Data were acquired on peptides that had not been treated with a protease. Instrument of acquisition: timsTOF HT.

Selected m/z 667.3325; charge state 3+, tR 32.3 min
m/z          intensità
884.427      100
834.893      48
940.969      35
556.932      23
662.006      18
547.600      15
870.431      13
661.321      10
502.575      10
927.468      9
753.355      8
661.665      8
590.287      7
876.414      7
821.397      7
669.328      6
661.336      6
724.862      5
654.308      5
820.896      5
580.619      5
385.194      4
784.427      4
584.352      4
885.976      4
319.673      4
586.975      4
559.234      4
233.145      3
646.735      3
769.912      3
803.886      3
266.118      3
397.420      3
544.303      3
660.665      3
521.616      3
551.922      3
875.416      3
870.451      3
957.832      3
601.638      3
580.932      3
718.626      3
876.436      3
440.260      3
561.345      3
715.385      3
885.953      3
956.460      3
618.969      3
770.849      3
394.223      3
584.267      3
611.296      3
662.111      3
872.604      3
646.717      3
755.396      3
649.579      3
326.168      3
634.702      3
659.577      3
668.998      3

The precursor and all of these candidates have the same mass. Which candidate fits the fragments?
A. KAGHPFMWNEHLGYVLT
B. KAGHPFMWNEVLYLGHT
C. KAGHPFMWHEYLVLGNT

Best fit: A
Matched b and y ions: 9 for A, 6 for B and 6 for C.

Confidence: 99%
Assignments: y13++ 803.886 | b4+ 394.223 | b6++ 319.673 | b7++ 385.194 | b12++ 724.862 | b13++ 753.355 | b14++ 834.893 | b15++ 884.427 | b16++ 940.969 | y7-H2O+ 784.427 | b15-H2O++ 875.416 | precursor-H2O+++ 661.336 | precursor-NH3+++ 661.665 | precursor-NH3+++ iso1 662.006